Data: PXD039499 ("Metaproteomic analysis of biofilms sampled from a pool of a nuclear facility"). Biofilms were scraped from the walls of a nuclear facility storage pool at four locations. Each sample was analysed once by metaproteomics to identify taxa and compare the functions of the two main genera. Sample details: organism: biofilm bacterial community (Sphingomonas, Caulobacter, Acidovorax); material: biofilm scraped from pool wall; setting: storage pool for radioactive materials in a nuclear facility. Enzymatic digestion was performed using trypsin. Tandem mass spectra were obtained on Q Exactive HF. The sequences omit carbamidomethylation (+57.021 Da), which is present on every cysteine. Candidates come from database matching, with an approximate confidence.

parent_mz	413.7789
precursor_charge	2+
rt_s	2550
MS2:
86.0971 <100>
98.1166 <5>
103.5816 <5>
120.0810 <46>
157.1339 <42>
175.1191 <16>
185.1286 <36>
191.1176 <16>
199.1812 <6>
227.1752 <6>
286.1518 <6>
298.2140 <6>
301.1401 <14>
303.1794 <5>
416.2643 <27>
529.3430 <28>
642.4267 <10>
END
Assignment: LALLIQR, 0.90; or ALLLLQR, 0.10
Another sequence also explains some of the peaks.
Modified residues: none; Molecular formula: C38H71N11O9; Theoretical neutral mass: 825.5436 Da; Precursor mass error: -0.5 ppm; Share of listed intensity explained: 77%; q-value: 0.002; Measured neutral mass: 825.543 Da
Matched peaks under the best match:
mz,ion
86.10,imm L/I
157.13,a_2
175.12,y_1
185.13,b_2
199.18,int LL-CO
227.18,int LL
286.15,y_2-NH3
298.21,b_3
303.18,y_2
416.26,y_3
529.34,y_4
642.43,y_5